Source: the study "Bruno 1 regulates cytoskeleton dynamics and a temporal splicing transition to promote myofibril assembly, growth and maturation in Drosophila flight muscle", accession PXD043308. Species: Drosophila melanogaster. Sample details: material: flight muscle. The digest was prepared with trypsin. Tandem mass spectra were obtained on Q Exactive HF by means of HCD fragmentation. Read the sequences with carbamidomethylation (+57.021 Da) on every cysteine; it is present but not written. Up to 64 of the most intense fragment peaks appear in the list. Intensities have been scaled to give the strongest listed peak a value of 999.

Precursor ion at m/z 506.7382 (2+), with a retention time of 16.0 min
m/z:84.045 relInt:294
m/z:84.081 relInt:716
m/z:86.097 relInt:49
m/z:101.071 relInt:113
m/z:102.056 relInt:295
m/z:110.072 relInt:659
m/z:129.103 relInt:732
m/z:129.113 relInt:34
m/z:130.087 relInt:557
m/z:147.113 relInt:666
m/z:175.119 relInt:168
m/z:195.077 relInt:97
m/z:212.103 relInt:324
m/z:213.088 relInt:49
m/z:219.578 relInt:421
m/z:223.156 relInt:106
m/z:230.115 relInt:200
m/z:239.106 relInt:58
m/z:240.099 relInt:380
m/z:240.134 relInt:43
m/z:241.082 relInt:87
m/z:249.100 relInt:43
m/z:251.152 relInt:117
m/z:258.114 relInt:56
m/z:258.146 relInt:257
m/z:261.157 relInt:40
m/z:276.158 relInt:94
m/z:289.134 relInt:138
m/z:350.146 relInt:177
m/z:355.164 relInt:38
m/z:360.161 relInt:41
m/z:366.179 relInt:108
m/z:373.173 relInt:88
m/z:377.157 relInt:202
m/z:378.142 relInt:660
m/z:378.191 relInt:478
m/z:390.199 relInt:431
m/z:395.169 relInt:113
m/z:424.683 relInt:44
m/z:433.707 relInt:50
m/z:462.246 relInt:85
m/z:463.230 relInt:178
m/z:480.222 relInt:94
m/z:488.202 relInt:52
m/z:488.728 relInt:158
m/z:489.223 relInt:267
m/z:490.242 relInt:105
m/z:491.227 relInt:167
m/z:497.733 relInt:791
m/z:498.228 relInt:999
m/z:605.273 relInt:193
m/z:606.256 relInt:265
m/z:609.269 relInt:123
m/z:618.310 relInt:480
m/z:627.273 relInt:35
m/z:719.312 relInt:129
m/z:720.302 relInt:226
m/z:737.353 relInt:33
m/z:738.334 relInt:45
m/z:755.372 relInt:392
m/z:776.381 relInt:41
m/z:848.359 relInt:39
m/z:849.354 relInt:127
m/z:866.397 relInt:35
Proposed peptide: QEHIDNEK (prob. 0.99)
Mods: none; Chemical formula: C41H65N13O17; Calculated mass: 1011.4621 Da; Explained intensity: 82%; Cleavages seen: 5 of 7; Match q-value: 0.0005; Source protein: Apolipophorins (apolpp, Q9V496); Protein positions: 2689-2696; Species: Drosophila melanogaster; Order taken from the database: Q1-E2, I4-D5
Peak identities: {"498.23": "parent-NH3++", "497.73": "parent-H2O++", "129.10": "y1-H2O", "84.08": "imm(K-NH3)", "147.11": "y1", "378.14": "b3-NH3", "110.07": "imm(H)", "130.09": "y1-NH3", "618.31": "y5", "378.19": "y6++", "390.20": "y3", "755.37": "y6", "240.10": "b2-H2O", "102.06": "imm(E)", "84.05": "imm(E-H2O)", "606.26": "b5-NH3", "258.15": "y2-H2O", "720.30": "b6-NH3", "377.16": "b3-H2O", "230.12": "a2", "605.27": "b5-H2O", "491.23": "b4-NH3", "719.31": "b6-H2O", "849.35": "b7-NH3", "251.15": "int. HI", "101.07": "a1", "395.17": "b3", "366.18": "int. HID", "223.16": "int. HI-CO", "490.24": "b4-H2O", "276.16": "y2", "480.22": "int. HIDN", "373.17": "y3-NH3", "241.08": "b2-NH3", "488.20": "y4-NH3", "433.71": "y7-H2O++", "86.10": "imm(L/I)", "738.33": "y6-NH3", "424.68": "b7-H2O++", "360.16": "b6-H2O++", "848.36": "b7-H2O", "866.40": "y7-H2O", "737.35": "y6-H2O"}